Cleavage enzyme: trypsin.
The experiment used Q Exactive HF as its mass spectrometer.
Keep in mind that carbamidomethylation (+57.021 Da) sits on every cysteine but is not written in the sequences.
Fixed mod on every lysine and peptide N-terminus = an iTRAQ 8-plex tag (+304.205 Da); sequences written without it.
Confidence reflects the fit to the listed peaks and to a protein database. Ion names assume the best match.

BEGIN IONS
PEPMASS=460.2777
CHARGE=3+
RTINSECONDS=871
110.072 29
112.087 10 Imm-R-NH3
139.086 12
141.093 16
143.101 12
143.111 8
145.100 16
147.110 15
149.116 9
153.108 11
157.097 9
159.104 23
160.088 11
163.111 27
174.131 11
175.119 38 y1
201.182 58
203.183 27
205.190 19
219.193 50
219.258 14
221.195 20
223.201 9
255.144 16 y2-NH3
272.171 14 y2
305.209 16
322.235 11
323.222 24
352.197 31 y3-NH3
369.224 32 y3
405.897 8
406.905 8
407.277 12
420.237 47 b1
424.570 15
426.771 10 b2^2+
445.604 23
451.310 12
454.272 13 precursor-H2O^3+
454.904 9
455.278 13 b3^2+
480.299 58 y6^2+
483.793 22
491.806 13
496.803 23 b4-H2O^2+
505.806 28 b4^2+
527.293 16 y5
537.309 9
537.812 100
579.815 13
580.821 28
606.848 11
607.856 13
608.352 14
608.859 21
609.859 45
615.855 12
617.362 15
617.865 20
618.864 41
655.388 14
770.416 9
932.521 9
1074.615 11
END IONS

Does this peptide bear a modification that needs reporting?
Nope.

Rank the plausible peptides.
DKGTPPR, probability 99%

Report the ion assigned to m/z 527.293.
m/z 527.293 is y5: the last 5 residues (GTPPR), charge 1+.

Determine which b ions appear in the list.
b1, b2, b3 and b4.

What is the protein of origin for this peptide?
Cadherin domain-containing protein (C7M84_025234, A0A423TYT8), residues 384 to 390 (not unique: other genes encoding it, 2).

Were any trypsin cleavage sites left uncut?
Yes, 1; the enzyme did not cut after K2.